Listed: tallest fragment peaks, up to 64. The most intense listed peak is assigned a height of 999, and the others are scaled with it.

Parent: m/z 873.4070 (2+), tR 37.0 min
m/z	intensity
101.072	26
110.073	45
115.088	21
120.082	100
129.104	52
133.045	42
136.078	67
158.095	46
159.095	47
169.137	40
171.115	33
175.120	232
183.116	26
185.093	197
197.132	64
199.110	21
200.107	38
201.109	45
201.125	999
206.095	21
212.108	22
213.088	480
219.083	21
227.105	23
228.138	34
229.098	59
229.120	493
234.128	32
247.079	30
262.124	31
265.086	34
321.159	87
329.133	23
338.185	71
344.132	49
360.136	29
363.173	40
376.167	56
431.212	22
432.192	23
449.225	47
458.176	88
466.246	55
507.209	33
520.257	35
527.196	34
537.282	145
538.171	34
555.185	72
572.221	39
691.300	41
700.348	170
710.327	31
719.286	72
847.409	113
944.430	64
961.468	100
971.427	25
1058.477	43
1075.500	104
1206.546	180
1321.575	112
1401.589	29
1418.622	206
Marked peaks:
175.120,y_1 +R
338.185,y_2 +Y
466.246,y_3 +Q
537.282,y_4 +A
700.348,y_5 +Y
847.409,y_6 +F
961.468,y_7 +N
1075.500,y_8 +N
1206.546,y_9 +M
1321.575,y_10 +D
1418.622,y_11 +P
229.120,b_2 +DL
158.095,y_1-NH3
321.159,y_2-NH3
520.257,y_4-NH3
944.430,y_7-NH3
1058.477,y_8-NH3
1401.589,y_11-NH3
201.125,a_2
169.137,VP-CO internal
185.093,PD-CO internal
197.132,VP internal
213.088,PD internal
219.083,DM-CO internal
247.079,DM internal
344.132,PDM internal
360.136,MNN internal
376.167,NNF internal
458.176,PDMN internal
507.209,MNNF internal
572.221,PDMNN internal
719.286,PDMNNF internal
101.072,Q immonium
120.082,F immonium
136.078,Y immonium
Possible sequences:
1. DLVPDMNNFYAQYR: 0.99
Modified residues: none
Molecular formula: C78H112N20O24S
Calculated monoisotopic mass: 1744.7879 Da
Precursor mass error: +6.6 ppm
Bond coverage: 12 of 13
Source protein: succinate dehydrogenase (CLF_109908, G7YJX9)
Taxon: Clonorchis sinensis

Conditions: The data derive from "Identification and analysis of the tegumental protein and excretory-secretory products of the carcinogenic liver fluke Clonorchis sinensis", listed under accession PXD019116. The study's record names Rattus norvegicus and Clonorchis sinensis. Sample conditions: time: adult stage. Digest: trypsin. Analysis was carried out on LTQ Orbitrap Elite.